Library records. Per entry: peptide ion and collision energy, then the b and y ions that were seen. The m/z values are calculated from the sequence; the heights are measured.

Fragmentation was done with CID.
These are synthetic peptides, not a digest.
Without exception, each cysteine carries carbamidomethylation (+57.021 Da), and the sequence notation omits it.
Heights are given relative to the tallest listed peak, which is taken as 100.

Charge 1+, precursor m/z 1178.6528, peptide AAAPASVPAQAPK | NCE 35
[382.2085, 4%] = b5
[443.2613, 1%] = y4
[469.2405, 1%] = b6
[514.2984, 1%] = y5
[568.3090, 4%] = b7
[611.3511, 100%] = y6
[665.3617, 1%] = b8
[710.4196, 6%] = y7
[736.3988, 1%] = b9
[797.4516, 9%] = y8
[864.4574, 4%] = b10
[868.4887, 1%] = y9
[935.4945, 17%] = b11
[965.5414, 38%] = y10
[1032.5472, 2%] = b12
[1036.5786, 14%] = y11
[1107.6157, 1%] = y12

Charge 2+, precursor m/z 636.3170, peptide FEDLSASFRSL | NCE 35
[219.1339, 10%] = y2
[277.1183, 28%] = b2
[375.2350, 21%] = y3
[384.2060, 1%] = y7(2+)
[392.1452, 48%] = b3
[440.7480, 1%] = y8(2+)
[498.2614, 2%] = y9(2+)
[505.2293, 31%] = b4
[522.3035, 34%] = y4
[527.2536, 15%] = b9(2+)
[562.7828, 5%] = y10(2+)
[570.7697, 42%] = b10(2+)
[592.2613, 26%] = b5
[609.3355, 77%] = y5
[663.2985, 19%] = b6
[680.3726, 66%] = y6
[750.3304, 12%] = b7
[767.4046, 100%] = y7
[880.4887, 20%] = y8
[897.3989, 6%] = b8
[995.5156, 51%] = y9
[1053.5000, 29%] = b9
[1124.5582, 1%] = y10
[1140.5320, 2%] = b10

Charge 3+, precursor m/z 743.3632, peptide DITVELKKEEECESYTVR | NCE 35
[229.1183, 4%] = b2
[274.1874, 1%] = y2
[313.1689, 2%] = y5(2+)
[330.1660, 11%] = b3
[375.2350, 6%] = y3
[400.2316, 1%] = b7(2+)
[429.2344, 2%] = b4
[457.7055, 2%] = y7(2+)
[464.2791, 1%] = b8(2+)
[522.2267, 1%] = y8(2+)
[528.8004, 1%] = b9(2+)
[538.2984, 9%] = y4
[558.2770, 5%] = b5
[586.7480, 1%] = y9(2+)
[593.3217, 3%] = b10(2+)
[625.3304, 26%] = y5
[651.2693, 1%] = y10(2+)
[657.8430, 5%] = b11(2+)
[671.3610, 4%] = b6
[715.3168, 25%] = y11(2+)
[754.3730, 14%] = y6
[779.3643, 26%] = y12(2+)
[799.4560, 1%] = b7
[802.3796, 5%] = b13(2+)
[835.9064, 41%] = y13(2+)
[845.8956, 1%] = b14(2+)
[900.4276, 76%] = y14(2+)
[914.4036, 24%] = y7
[927.4273, 4%] = b15(2+)
[927.5510, 4%] = b8
[949.9619, 48%] = y15(2+)
[1000.4857, 100%] = y16(2+)
[1027.4854, 2%] = b17(2+)
[1043.4463, 10%] = y8
[1056.5935, 2%] = b9
[1172.4888, 5%] = y9
[1185.6361, 2%] = b10
[1301.5314, 6%] = y10
[1314.6787, 1%] = b11
[1429.6263, 4%] = y11
[1557.7213, 1%] = y12
[1603.7520, 1%] = b13

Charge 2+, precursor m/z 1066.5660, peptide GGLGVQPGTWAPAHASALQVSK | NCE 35
[333.2133, 2%] = y3
[384.2242, 6%] = b5
[461.2718, 4%] = y4
[512.2827, 9%] = b6
[574.3559, 6%] = y5
[590.3276, 1%] = y12(2+)
[609.3355, 2%] = b7
[645.3930, 3%] = y6
[665.3386, 1%] = b14(2+)
[666.3569, 2%] = b8
[683.3673, 1%] = y13(2+)
[732.4250, 9%] = y7
[744.3731, 1%] = b16(2+)
[762.4019, 2%] = y15(2+)
[767.4046, 8%] = b9
[803.4622, 11%] = y8
[810.9283, 53%] = y16(2+)
[836.4337, 1%] = b18(2+)
[874.9576, 9%] = y17(2+)
[900.4630, 4%] = b19(2+)
[924.4918, 5%] = y18(2+)
[940.5211, 13%] = y9
[949.9972, 7%] = b20(2+)
[953.4839, 32%] = b10
[993.5132, 6%] = b21(2+)
[1009.5446, 10%] = y20(2+)
[1011.5582, 2%] = y10
[1024.5210, 24%] = b11
[1108.6110, 79%] = y11
[1121.5739, 1%] = b12
[1179.6481, 47%] = y12
[1192.6110, 4%] = b13
[1329.6698, 8%] = b14
[1365.7274, 20%] = y13
[1400.7069, 6%] = b15
[1466.7750, 6%] = y14
[1487.7390, 3%] = b16
[1523.7965, 7%] = y15
[1558.7761, 5%] = b17
[1620.8492, 100%] = y16
[1671.8601, 7%] = b18
[1748.9078, 3%] = y17
[1799.9187, 4%] = b19
[1847.9763, 1%] = y18
[1898.9872, 2%] = b20
[1904.9977, 1%] = y19

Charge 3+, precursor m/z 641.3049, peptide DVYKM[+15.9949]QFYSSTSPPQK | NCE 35
[215.1026, 5%] = b2
[235.1421, 2%] = y4(2+)
[275.1714, 2%] = y2
[327.1518, 3%] = b5(2+)
[329.1819, 3%] = y6(2+)
[372.2242, 7%] = y3
[378.1660, 4%] = b3
[391.1811, 2%] = b6(2+)
[416.2140, 10%] = y8(2+)
[464.7153, 25%] = b7(2+)
[469.2769, 100%] = y4
[497.7456, 22%] = y9(2+)
[506.2609, 5%] = b4
[546.2469, 51%] = b8(2+)
[556.3090, 57%] = y5
[571.2798, 11%] = y10(2+)
[589.7630, 49%] = b9(2+)
[633.2790, 76%] = b10(2+)
[635.3091, 9%] = y11(2+)
[653.2963, 4%] = b5
[657.3566, 32%] = y6
[683.8029, 11%] = b11(2+)
[708.8268, 9%] = y12(2+)
[727.3188, 66%] = b12(2+)
[744.3887, 32%] = y7
[772.8743, 9%] = y13(2+)
[775.8452, 9%] = b13(2+)
[781.3549, 12%] = b6
[824.3716, 9%] = b14(2+)
[831.4207, 35%] = y8
[854.4060, 49%] = y14(2+)
[888.4009, 28%] = b15(2+)
[903.9402, 4%] = y15(2+)
[928.4233, 18%] = b7
[994.4840, 12%] = y9
[1091.4867, 7%] = b8
[1178.5187, 1%] = b9
[1265.5507, 1%] = b10
[1366.5984, 1%] = b11
[1416.6464, 1%] = y12

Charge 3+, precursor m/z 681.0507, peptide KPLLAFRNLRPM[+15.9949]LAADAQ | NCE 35
[218.1135, 2%] = y2
[226.1550, 1%] = b2
[333.1405, 1%] = y3
[339.2391, 1%] = b3
[404.1776, 1%] = y4
[413.7685, 1%] = b7(2+)
[452.3231, 1%] = b4
[475.2147, 1%] = y5
[494.7477, 1%] = y9(2+)
[523.3602, 1%] = b5
[527.3320, 1%] = b9(2+)
[551.2897, 1%] = y10(2+)
[588.2988, 1%] = y6
[605.3826, 2%] = b10(2+)
[653.9089, 9%] = b11(2+)
[670.4286, 4%] = b6
[686.3617, 1%] = y12(2+)
[727.4266, 1%] = b12(2+)
[783.9687, 2%] = b13(2+)
[795.4145, 2%] = y14(2+)
[819.4872, 5%] = b14(2+)
[826.5298, 1%] = b7
[832.3869, 1%] = y8
[851.9565, 4%] = y15(2+)
[855.0058, 9%] = b15(2+)
[908.4985, 9%] = y16(2+)
[912.5193, 45%] = b16(2+)
[940.5727, 5%] = b8
[948.0378, 100%] = b17(2+)
[957.0249, 36%] = y17(2+)
[988.4880, 1%] = y9
[1101.5721, 1%] = y10
[1215.6150, 2%] = y11

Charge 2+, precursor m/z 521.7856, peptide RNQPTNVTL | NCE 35
[233.1496, 29%] = y2
[248.6350, 1%] = b4(2+)
[271.1513, 1%] = b2
[299.1588, 1%] = b5(2+)
[332.2180, 3%] = y3
[356.1803, 1%] = b6(2+)
[399.2099, 15%] = b3
[405.7145, 17%] = b7(2+)
[446.2609, 2%] = y4
[456.2383, 100%] = b8(2+)
[496.2627, 2%] = b4
[547.3086, 1%] = y5
[597.3104, 3%] = b5
[644.3614, 12%] = y6
[711.3533, 7%] = b6
[772.4199, 1%] = y7
[810.4217, 54%] = b7
[886.4629, 1%] = y8
[911.4694, 7%] = b8